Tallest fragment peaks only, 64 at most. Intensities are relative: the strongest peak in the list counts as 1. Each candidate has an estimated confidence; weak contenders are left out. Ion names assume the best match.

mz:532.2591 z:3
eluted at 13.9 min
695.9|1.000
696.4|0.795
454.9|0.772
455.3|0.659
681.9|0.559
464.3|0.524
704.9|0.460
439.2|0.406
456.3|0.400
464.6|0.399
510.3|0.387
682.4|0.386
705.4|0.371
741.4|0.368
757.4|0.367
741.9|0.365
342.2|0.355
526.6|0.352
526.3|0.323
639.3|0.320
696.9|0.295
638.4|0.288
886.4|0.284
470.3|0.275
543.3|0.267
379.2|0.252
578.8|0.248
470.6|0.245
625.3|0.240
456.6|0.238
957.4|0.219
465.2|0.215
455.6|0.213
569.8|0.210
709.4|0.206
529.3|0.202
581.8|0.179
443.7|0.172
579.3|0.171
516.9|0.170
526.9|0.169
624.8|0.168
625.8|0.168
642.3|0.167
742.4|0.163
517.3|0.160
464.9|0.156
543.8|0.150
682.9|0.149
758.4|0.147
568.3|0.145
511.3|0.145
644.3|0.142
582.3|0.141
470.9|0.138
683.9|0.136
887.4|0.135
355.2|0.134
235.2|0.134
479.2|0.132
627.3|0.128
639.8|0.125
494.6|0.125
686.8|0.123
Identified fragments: y2 = 342.2 | y6 2+ = 355.2 | b6 2+ = 379.2 | y3 = 439.2 | b7 2+ = 443.7 | b12 3+ = 464.3 | b8-H2O 2+ = 470.3 | b8 2+ = 479.2 | y4 = 510.3 | y4 isotope = 511.3 | p-H2O 3+ = 526.6 | b9 2+ = 543.3 | b10-H2O 2+ = 569.8 | b10 2+ = 578.8 | b5-NH3 = 625.3 | b11 2+ = 627.3 | y5 = 638.4 | b5 = 642.3 | b12-H2O 2+ = 686.8 | b12 2+ = 695.9 | y6 = 709.4 | y12 2+ = 741.4 | b6 = 757.4 | b6 isotope = 758.4 | b7 = 886.4 | b7 isotope = 887.4 | b8 = 957.4
Call: [Acetyl]-ADERKDEAKAPHW
How sure: 0.99
Competing matches: none found
PTMs: acetylation on the N-terminus
Chemical formula: C69H103N21O23
Precursor error: +1.2 ppm
Intensity explained: 43%
Cleavages seen: 9 of 12
Source protein: Microtubule-associated protein 2 (MAP2, P11137)
Species: Homo sapiens
Precursor neutral mass: 1593.755 Da

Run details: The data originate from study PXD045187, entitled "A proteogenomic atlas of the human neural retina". This sample is of Homo sapiens origin. Recorded for this sample: material: neural retina; clinical group: healthy (no visual impairment). The protease here was chymotrypsin. Spectrometer: timsTOF Pro 2. Expect fragment mass errors of up to 0.5 m/z.